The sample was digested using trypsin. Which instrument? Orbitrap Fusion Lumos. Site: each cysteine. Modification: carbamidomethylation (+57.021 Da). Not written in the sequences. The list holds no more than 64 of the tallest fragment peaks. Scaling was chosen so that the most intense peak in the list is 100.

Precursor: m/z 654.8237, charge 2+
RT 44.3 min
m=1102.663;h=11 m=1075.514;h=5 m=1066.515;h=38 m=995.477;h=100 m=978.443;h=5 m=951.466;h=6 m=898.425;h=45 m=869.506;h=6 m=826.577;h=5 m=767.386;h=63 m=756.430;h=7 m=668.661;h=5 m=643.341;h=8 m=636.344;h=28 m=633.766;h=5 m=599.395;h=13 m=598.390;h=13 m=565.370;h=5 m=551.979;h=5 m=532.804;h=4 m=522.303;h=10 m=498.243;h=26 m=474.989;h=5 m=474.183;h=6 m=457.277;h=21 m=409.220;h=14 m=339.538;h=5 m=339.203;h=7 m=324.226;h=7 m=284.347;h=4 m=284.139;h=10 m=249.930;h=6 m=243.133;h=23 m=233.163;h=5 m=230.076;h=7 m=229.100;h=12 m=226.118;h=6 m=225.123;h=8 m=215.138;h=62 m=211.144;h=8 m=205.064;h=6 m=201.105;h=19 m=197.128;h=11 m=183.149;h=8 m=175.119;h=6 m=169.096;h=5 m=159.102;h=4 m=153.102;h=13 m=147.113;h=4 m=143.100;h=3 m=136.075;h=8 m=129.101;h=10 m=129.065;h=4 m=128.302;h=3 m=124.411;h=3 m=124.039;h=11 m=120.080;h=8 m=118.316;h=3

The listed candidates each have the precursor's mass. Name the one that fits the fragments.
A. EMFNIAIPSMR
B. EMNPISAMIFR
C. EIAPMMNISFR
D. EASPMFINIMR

Candidate C. Matching the b and y ions to the spectrum gives 1 for A, 1 for B, 10 for C and 1 for D.

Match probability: 0.99
Fragment ions: 120.080 (Imm-F), 169.096 (AP internal), 175.119 (y1+), 201.105 (PM-CO internal), 215.138 (a2+), 225.123 (b2-H2O+), 229.100 (PM internal), 243.133 (b2+), 409.220 (y3+), 474.183 (PMMN internal), 498.243 (y8++), 522.303 (y4+), 636.344 (y5+), 767.386 (y6+), 898.425 (y7+), 978.443 (y8-NH3+), 995.477 (y8+), 1066.515 (y9+)